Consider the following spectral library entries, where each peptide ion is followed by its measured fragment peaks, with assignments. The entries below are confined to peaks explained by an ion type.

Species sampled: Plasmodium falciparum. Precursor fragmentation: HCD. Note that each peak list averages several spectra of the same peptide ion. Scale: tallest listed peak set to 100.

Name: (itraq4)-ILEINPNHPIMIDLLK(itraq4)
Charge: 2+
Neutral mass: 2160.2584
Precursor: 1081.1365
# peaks
1. 110.07,77.12 (imm(H))
2. 145.11,42.07 (intact tag)
3. 258.19,22.95 (b1+)
4. 291.22,100.00 (y1+)
5. 371.28,16.83 (b2+)
6. 404.30,39.79 (y2+)
7. 500.32,54.63 (b3+)
8. 517.39,18.23 (y3+)
9. 613.40,28.40 (b4+)
10. 727.45,36.46 (b5+)
11. 1072.62,13.31 (parent-NH3++)
12. 1086.68,28.77 (y8+)
13. 1434.82,12.07 (y11+)
Match confidence: 0.99

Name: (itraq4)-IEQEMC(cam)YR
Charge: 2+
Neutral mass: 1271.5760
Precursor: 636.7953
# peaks
1. 136.08,33.65 (imm(Y))
2. 145.11,43.50 (intact tag)
3. 158.09,17.29 (y1-NH3+)
4. 481.18,18.00 (y3-NH3+)
5. 498.21,27.01 (y3+)
6. 515.29,37.30 (b3+)
7. 616.34,14.79 (a4+)
8. 627.79,21.27 (parent-H2O++)
9. 628.28,39.02 (parent-NH3++)
10. 629.25,74.48 (y4+)
11. 644.34,79.39 (b4+)
12. 758.29,45.89 (y5+)
13. 775.38,16.32 (b5+)
14. 869.33,17.56 (y6-NH3+)
15. 886.35,69.02 (y6+)
16. 1015.40,100.00 (y7+)
Match confidence: 0.99

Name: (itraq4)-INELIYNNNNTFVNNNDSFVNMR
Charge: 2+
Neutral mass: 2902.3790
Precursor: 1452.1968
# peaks
1. 136.08,10.68 (imm(Y))
2. 145.11,27.00 (intact tag)
3. 158.09,4.01 (y1-NH3+)
4. 175.12,15.37 (y1+)
5. 216.10,3.49 (NT internal)
6. 229.09,8.62 (NN internal)
7. 230.20,9.24 (a1+)
8. 244.09,9.53 (NE internal)
9. 258.19,17.13 (b1+)
10. 306.16,4.64 (y2+)
11. 357.18,7.42 (NEL internal)
12. 372.24,16.75 (b2+)
13. 403.18,5.08 (y3-NH3+)
14. 420.20,5.88 (y3+)
15. 473.29,19.08 (a3+)
16. 501.28,100.00 (b3+)
17. 519.27,5.14 (y4+)
18. 586.37,17.21 (a4+)
19. 614.37,77.59 (b4+)
20. 666.34,3.97 (y5+)
21. 699.46,3.43 (a5+)
22. 727.45,20.06 (b5+)
23. 753.38,32.93 (y6+)
24. 1210.53,6.87 (y10+)
25. 1309.60,3.36 (y11+)
Match confidence: 0.99

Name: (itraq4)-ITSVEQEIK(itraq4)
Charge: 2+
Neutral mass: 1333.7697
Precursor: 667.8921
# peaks
1. 145.11,84.56 (intact tag)
2. 230.20,16.15 (a1+)
3. 258.11,6.87 (EQ internal)
4. 258.19,23.85 (b1+)
5. 291.22,100.00 (y1+)
6. 359.24,10.85 (b2+)
7. 404.30,63.02 (y2+)
8. 428.26,20.81 (b3-H2O+)
9. 446.27,21.06 (b3+)
10. 515.33,13.23 (y3-H2O+)
11. 517.35,7.74 (a4+)
12. 527.33,33.41 (b4-H2O+)
13. 533.34,22.62 (y3+)
14. 545.34,10.47 (b4+)
15. 643.39,9.03 (y4-H2O+)
16. 644.37,17.71 (y4-NH3+)
17. 658.89,20.41 (parent-H2O++)
18. 661.40,22.95 (y4+)
19. 674.39,25.33 (b5+)
20. 772.43,10.49 (y5-H2O+)
21. 790.44,46.04 (y5+)
22. 802.44,11.39 (b6+)
23. 889.51,18.20 (y6+)
24. 931.49,20.16 (b7+)
25. 976.55,28.36 (y7+)
26. 1077.59,66.88 (y8+)
Match confidence: 0.99